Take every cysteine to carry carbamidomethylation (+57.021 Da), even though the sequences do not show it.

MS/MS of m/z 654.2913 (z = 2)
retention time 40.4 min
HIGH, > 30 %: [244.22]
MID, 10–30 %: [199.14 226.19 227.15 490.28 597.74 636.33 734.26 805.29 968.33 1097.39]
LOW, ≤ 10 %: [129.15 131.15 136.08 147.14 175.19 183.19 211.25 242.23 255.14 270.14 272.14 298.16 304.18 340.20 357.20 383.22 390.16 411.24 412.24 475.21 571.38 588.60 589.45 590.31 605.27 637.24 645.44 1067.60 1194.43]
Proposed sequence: LPEYAEDGEER [99%]
Modified residues: none
Theoretical neutral mass: 1306.5677 Da
Mass error: +0.2 ppm
Bonds covered: 9 of 10
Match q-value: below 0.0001
From protein: Putative helicase (SPN3US_0073, G5DEG6)
Taxon: Salmonella phage
Order taken from the database: G8-E9
Fragment assignments: 136.08 [Y immonium], 175.19 [y1], 183.19 [a2], 211.25 [b2], 304.18 [y2], 340.20 [b3], 475.21 [a4], 490.28 [y4], 597.74 [y10 2+], 605.27 [y5], 645.44 [p-H2O 2+], 734.26 [y6], 805.29 [y7], 968.33 [y8], 1097.39 [y9], 1194.43 [y10]

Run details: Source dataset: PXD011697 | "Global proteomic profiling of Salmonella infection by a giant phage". Sample organism: Salmonella phage SPN3US. The sample: material: cells; medium: M9CA medium with glucose. The peptides result from digestion with trypsin. The spectra were recorded on Orbitrap Fusion Lumos. Low-resolution MS/MS; allow 0.5 m/z on fragment masses.